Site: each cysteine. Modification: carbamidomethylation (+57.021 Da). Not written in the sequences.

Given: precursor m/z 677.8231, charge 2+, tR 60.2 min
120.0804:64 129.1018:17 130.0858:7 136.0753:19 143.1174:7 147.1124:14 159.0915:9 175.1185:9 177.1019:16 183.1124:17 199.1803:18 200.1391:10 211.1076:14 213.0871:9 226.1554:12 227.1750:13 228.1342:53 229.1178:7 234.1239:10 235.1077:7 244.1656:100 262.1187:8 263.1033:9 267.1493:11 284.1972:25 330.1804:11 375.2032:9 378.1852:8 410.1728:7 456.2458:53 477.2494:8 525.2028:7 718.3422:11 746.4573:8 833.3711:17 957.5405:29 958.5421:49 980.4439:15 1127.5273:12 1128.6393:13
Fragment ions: y1 147.1124, y2 244.1656, y4 456.2458, y6 718.3422, y7 833.3711, y8 980.4439, b2 228.1342, b3 375.2032, y1-H2O 129.1018, y1-NH3 130.0858, y2-H2O 226.1554, b2-NH3 211.1076, a2 200.1391, internal N[Deamidated]P 213.0871, internal NF-CO 234.1239, internal FD-CO 235.1077, internal NF 262.1187, internal FD 263.1033, internal FFD 410.1728, immonium F 120.0804
Peptide candidates:
#1 LNFFDFN[Deamidated]PDPK (high, 98%)
Molecular formula: C65H87N13O19
Intensity explained: 60%
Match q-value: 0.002
Neutral mass: 1353.632 Da

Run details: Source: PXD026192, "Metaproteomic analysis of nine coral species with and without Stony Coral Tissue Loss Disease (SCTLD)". Sample details: organism: Dichocoenia stokesii; material: coral nubbin (tissue with skeleton). The protein sample was treated with trypsin for digestion. Instrument | Orbitrap Fusion Lumos.